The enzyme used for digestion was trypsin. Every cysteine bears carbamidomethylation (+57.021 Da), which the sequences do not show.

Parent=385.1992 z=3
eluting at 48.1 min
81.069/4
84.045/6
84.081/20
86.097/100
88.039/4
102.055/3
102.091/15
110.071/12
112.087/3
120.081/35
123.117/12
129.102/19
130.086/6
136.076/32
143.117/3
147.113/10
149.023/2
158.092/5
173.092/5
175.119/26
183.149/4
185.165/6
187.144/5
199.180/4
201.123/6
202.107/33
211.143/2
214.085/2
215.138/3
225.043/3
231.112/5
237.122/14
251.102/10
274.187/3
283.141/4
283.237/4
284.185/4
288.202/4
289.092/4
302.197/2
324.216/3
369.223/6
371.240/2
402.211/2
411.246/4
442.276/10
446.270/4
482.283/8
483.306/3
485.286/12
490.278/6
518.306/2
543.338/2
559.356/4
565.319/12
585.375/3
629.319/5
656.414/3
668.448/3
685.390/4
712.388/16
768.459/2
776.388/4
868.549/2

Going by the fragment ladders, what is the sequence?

For the precursor at m/z 385.1992 in charge state 3+, the neutral mass is 1152.576 Da.

Starting from water plus a proton (19.018), the y series reads from the C-terminus:
y1 175.119: +156.101 = R
y2 274.187: +99.068 = V
y3 411.246: +137.059 = H
y4 482.283: +71.037 = A
y5 629.319: +147.036 = M(+15.99)
y6 776.388: +147.069 = F
The whole peptide (MH+) lies 377.20 above the last y ion, matching an unread stretch

Partial sequence: <377.20>FM(+15.99)AHVR.

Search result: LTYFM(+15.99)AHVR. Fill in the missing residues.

377.20 = LTY (calculated 377.195)
Calculated mass 1152.575 Da; observed 1152.576 Da.

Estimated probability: 0.99
Fragment assignments: imm L/I (86.097), imm H (110.071), imm R-NH3 (112.087), imm F (120.081), imm Y (136.076), y(1)-NH3 (158.092), y(1) (175.119), a(2) (187.144), b(2) (215.138), y(2) (274.187), y(3) (411.246), y(4) (482.283), y(5)-CH4SO (565.319), y(5) (629.319), y(6)-CH4SO (712.388), y(6) (776.388)